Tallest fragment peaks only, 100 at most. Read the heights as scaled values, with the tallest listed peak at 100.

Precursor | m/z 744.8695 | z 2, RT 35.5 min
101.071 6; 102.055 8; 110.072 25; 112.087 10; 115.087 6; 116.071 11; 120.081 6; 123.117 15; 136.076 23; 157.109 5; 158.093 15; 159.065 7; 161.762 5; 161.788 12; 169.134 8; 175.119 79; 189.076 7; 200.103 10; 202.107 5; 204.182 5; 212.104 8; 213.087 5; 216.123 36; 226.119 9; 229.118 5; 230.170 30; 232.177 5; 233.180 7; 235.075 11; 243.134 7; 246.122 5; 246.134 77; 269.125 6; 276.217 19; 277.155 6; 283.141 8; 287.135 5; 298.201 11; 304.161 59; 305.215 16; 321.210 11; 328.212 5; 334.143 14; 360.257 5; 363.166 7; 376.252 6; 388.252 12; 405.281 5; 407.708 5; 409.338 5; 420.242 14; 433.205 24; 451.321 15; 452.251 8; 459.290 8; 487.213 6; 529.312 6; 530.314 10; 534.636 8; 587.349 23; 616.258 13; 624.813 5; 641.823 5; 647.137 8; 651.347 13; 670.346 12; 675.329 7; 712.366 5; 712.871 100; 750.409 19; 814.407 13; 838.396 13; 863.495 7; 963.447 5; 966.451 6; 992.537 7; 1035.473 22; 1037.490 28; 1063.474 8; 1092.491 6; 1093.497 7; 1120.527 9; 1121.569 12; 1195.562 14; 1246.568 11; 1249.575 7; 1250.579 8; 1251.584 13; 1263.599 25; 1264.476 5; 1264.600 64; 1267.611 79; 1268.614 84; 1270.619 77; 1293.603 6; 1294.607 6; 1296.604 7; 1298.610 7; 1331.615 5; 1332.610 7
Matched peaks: 175.119 y1, 304.161 y2, 433.205 y3, 675.329 y5, 838.396 y6, 966.451 y7, 1037.490 y8, 452.251 b1, 651.347 b3, 814.407 b4, 157.109 y1-H2O, 158.093 y1-NH3, 287.135 y2-NH3, 459.290 b2-CH4SO, 587.349 b3-CH4SO, 750.409 b4-CH4SO, 863.495 b5-CH4SO, 992.537 b6-CH4SO, 1296.604 b8-H2O, 712.871 prec-CH4SO 2+, 101.071 imm Q, 102.055 imm E, 112.087 imm R-NH3, 136.076 imm Y, 305.215 cleaved tag
Match: [+304.2071]-M[+15.9949]AQYLEEER
Confidence: almost certain
Lower-ranked matches: -
PTMs: a TMTpro tag on the N-terminus and oxidation on M1; Monoisotopic mass: 1487.7251 Da; Bonds covered: 7 of 8; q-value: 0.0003; From protein: Coiled-coil domain-containing protein 6 (CCDC6, Q16204); Species: Homo sapiens; Observed mass: 1487.724 Da; Order not fixed by the main ion series: L5-E6

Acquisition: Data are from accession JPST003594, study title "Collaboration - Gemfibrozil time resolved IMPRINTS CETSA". Organism(s): Homo sapiens. Sample details: strain: PC3; fraction: 18. Digestion of the proteins employed trypsin. Instrument: Q Exactive, HCD.